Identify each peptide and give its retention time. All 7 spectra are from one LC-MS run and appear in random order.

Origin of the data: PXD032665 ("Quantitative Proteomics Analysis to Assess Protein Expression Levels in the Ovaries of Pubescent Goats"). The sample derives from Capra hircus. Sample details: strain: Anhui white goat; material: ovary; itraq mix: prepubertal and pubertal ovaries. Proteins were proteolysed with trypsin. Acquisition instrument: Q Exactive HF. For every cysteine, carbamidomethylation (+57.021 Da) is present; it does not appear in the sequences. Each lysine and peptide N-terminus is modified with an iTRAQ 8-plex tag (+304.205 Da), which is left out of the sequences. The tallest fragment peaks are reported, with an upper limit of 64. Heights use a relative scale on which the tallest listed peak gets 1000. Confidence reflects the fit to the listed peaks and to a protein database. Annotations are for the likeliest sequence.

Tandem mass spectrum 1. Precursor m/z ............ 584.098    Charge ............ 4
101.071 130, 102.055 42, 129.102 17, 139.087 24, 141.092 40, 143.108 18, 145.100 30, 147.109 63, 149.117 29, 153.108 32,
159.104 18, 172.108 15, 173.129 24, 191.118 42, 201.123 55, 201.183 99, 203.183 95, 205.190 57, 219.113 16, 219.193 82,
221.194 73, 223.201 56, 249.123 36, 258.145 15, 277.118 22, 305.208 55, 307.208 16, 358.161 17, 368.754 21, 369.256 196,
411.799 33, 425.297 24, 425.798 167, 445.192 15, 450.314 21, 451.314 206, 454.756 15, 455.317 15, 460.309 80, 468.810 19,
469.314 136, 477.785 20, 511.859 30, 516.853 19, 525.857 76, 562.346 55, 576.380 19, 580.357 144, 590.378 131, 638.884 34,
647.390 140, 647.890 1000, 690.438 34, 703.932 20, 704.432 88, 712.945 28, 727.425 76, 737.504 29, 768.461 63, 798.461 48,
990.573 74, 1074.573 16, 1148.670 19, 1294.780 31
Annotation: 451.314 y1 +K, 580.357 y2 +E, 727.425 y3 +F, 798.461 y4 +A, 737.504 b1 +K, 369.256 b1 2+, 425.798 b2 2+ +I, 469.314 b3 2+ +S, 525.857 b4 2+ +L, 590.378 b5 2+ +E, 1294.780 b6 +D, 647.890 b6 2+, 704.432 b7 2+ +I, 768.461 b8 2+ +Q, 562.346 y2-H2O, 454.756 y5-H2O 2+, 460.309 b3-H2O 2+, 516.853 b4-H2O 2+, 638.884 b6-H2O 2+, 173.129 internal IS-CO, 191.118 internal AF-CO, 201.123 internal IS, 219.113 internal AF, 249.123 internal FE-CO, 277.118 internal FE, 358.161 internal LED, 445.192 internal SLED, 101.071 Q immonium, 102.055 E immonium, 305.208 cleaved tag
Leading candidate: KISLEDIQAFEK, 99%
tR = 46.5 min

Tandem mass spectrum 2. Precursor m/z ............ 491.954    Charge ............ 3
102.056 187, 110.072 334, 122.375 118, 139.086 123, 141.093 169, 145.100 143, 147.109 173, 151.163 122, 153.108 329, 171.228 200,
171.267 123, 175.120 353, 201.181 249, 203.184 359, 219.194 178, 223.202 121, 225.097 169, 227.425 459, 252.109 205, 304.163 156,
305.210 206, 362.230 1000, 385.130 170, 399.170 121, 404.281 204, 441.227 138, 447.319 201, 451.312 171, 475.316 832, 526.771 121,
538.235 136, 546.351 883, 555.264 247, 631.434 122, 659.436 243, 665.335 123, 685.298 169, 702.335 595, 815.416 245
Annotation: 175.120 y1 +R, 304.163 y2 +E, 441.227 y3 +H, 555.264 y4 +N, 702.335 y5 +F, 815.416 y6 +I, 362.230 b1 +G, 475.316 b2 +I, 546.351 b3 +A, 659.436 b4 +L, 538.235 y4-NH3, 685.298 y5-NH3, 447.319 a2, 252.109 internal NH, 102.056 E immonium, 110.072 H immonium
Leading candidate: GIALIFNHER, 99%
tR = 44.4 min

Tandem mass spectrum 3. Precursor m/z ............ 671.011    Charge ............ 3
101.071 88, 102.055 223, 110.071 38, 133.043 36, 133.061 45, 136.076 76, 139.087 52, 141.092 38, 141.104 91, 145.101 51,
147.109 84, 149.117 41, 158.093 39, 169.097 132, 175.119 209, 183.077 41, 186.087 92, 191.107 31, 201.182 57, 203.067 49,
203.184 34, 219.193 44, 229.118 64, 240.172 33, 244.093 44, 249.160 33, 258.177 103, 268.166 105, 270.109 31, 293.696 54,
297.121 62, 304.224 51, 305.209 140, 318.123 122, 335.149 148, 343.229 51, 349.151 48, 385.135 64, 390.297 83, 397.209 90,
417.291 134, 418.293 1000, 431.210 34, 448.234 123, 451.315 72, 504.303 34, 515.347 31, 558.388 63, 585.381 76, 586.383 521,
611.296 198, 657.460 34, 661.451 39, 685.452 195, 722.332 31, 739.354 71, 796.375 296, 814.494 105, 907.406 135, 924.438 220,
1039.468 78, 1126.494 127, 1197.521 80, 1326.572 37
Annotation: 175.119 y1 +R, 335.149 y2 +C, 448.234 y3 +L, 611.296 y4 +Y, 739.354 y5 +Q, 796.375 y6 +G, 924.438 y7 +Q, 1039.468 y8 +D, 1126.494 y9 +S, 1197.521 y10 +A, 1326.572 y11 +E, 418.293 b1 +L, 515.347 b2 +P, 586.383 b3 +A, 685.452 b4 +V, 814.494 b5 +E, 158.093 y1-NH3, 318.123 y2-NH3, 431.210 y3-NH3, 722.332 y5-NH3, 907.406 y7-NH3, 390.297 a1, 558.388 a3, 657.460 a4, 169.097 internal PA, 186.087 internal QG, 203.067 internal SD, 229.118 internal VE, 244.093 internal DQ, 268.166 internal PAV, 349.151 internal GQY, 397.209 internal PAVE, 101.071 Q immonium, 102.055 E immonium, 133.043 C(cam) immonium, 136.076 Y immonium
Leading candidate: LPAVEASDQGQYLCR, 99%
tR = 41.5 min

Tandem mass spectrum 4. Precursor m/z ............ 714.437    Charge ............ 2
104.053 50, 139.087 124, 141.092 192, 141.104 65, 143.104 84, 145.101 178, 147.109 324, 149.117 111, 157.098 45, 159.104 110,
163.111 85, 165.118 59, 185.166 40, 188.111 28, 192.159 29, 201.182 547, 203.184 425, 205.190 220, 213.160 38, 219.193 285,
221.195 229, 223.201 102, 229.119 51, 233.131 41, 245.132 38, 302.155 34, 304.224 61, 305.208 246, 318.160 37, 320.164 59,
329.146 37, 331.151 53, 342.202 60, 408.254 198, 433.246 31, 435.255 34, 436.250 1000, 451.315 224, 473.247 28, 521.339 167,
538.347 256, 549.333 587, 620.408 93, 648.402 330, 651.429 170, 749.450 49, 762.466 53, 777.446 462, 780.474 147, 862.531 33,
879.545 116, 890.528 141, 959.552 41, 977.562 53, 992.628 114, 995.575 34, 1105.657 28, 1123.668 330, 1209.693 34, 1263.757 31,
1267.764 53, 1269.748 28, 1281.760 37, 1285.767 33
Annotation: 451.315 y1 +K, 538.347 y2 +S, 651.429 y3 +L, 780.474 y4 +E, 879.545 y5 +V, 992.628 y6 +L, 436.250 b1 +M, 549.333 b2 +L, 648.402 b3 +V, 777.446 b4 +E, 890.528 b5 +L, 977.562 b6 +S, 762.466 y4-H2O, 959.552 b6-H2O, 408.254 a1, 521.339 a2, 620.408 a3, 749.450 a4, 862.531 a5, 185.166 internal LV-CO, 213.160 internal LV, 229.119 internal VE, 342.202 internal LVE, 104.053 M immonium
Leading candidate: MLVELSK, 99%
tR = 44.4 min

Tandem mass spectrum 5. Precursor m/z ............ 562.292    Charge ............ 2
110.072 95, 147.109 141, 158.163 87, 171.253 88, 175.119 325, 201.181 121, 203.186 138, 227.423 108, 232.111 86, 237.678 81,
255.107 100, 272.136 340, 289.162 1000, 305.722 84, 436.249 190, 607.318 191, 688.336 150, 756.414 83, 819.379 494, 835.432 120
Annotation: 175.119 y1 +R, 289.162 y2 +N, 688.336 y6, 436.249 b1 +M, 607.318 b3 +GN, 835.432 b5 +LD, 272.136 y2-NH3
Leading candidate: MGNLDNR, 95%
tR = 24.9 min

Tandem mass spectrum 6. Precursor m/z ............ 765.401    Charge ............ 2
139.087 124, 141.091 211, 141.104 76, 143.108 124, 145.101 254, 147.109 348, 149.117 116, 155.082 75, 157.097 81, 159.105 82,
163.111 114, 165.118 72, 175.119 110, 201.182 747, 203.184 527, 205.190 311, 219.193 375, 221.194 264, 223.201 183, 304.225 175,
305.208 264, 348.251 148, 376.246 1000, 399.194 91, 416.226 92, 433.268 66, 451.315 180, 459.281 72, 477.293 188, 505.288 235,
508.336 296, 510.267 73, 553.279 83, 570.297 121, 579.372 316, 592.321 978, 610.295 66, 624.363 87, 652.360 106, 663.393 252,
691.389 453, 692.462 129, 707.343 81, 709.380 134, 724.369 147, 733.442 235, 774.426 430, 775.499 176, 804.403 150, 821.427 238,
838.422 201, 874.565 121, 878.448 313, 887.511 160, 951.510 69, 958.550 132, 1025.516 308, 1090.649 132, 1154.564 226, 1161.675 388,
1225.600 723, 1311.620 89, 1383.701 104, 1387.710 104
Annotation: 175.119 y1 +R, 416.226 y4 +PGS, 570.297 y6 +PG, 724.369 y8 +PG, 821.427 y9 +P, 878.448 y10 +G, 1025.516 y11 +F, 1154.564 y12 +E, 376.246 b1 +A, 505.288 b2 +E, 652.360 b3 +F, 709.380 b4 +G, 399.194 y4-NH3, 553.279 y6-NH3, 610.295 y7-NH3, 707.343 y8-NH3, 804.403 y9-NH3, 348.251 a1, 477.293 a2, 624.363 a3
Leading candidate: AEFGPPGPGPGSR, 99%
tR = 31.9 min

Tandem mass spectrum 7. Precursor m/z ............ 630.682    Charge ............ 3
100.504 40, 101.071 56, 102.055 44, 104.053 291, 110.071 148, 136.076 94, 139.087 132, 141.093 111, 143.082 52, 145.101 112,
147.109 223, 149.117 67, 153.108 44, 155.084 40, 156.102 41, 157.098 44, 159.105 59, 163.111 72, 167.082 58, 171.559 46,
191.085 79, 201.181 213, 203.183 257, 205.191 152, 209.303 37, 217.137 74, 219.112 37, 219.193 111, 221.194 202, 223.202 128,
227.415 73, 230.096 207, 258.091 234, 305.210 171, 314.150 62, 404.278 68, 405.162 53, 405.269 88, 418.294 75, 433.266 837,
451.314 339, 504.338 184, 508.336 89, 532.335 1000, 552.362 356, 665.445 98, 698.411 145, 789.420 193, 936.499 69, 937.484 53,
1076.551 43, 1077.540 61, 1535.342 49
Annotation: 451.314 y1 +K, 552.362 y2 +T, 665.445 y3 +L, 433.266 b1 +Q, 532.335 b2 +V, 789.420 b4 +PC, 936.499 b5 +F, 1076.551 b7-H2O, 1077.540 b7-NH3, 405.269 a1, 504.338 a2, 219.112 internal FA, 101.071 Q immonium, 104.053 M immonium, 305.210 cleaved tag
Leading candidate: QVPCFASMLTK, 99%
tR = 49.9 min